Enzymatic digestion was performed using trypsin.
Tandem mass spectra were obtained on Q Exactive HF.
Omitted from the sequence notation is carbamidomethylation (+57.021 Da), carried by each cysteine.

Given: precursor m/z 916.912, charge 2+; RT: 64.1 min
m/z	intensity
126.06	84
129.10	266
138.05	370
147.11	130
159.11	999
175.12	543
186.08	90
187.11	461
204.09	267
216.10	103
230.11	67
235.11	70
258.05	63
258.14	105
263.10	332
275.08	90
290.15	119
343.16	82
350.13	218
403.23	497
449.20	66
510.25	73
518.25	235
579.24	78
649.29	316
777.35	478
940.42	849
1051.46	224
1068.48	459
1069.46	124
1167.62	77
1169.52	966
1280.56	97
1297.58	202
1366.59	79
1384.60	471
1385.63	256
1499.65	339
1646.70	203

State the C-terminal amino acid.
R, that is, arginine.

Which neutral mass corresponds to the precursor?
Applying (m/z − 1.00728) × 2 yields 1831.809 Da.

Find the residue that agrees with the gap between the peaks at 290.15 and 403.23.
Between the peaks lies a gap of 113.08, matching leucine or isoleucine (L/I), for which the residue mass is 113.08.

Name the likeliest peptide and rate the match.
SVFDSQTQYQMDIDR - 0.99

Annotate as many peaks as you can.
175.12: y1, 290.15: y2, 403.23: y3, 518.25: y4, 649.29: y5, 777.35: y6, 940.42: y7, 1068.48: y8, 1169.52: y9, 1297.58: y10, 1384.60: y11, 1499.65: y12, 1646.70: y13, 187.11: b2, 449.20: b4, 1051.46: y8-NH3, 1280.56: y10-NH3, 1366.59: y11-H2O, 159.11: a2, 216.10: int SQ, 230.11: int QT, 235.11: int FD-CO, 263.10: int FD, 350.13: int FDS